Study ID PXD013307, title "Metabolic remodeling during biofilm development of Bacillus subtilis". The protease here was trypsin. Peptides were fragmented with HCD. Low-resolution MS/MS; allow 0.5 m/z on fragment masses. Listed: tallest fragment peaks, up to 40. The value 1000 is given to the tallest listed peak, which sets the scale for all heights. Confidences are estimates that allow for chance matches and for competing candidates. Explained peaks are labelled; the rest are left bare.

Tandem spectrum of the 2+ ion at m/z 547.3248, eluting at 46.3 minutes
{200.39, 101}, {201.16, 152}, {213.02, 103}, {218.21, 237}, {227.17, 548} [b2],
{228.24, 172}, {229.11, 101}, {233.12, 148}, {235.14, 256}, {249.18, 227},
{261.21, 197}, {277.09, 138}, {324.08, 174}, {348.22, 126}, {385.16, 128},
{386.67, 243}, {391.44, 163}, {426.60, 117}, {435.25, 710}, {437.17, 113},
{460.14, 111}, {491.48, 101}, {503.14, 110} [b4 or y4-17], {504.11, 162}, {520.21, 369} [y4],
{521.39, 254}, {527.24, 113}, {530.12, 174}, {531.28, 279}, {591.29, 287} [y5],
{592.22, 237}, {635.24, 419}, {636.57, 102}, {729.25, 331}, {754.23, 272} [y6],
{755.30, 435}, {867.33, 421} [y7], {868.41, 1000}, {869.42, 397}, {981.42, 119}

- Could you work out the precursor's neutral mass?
  From (m/z − 1.00728) × 2 we get 1092.635 Da.

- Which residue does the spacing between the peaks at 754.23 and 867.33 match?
  Peak-to-peak difference 113.10; matches leucine or isoleucine (L/I), residue mass 113.08.

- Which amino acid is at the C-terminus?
  The residue is arginine (R).

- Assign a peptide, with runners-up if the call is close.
  IILYAPTFR
Probability: 0.99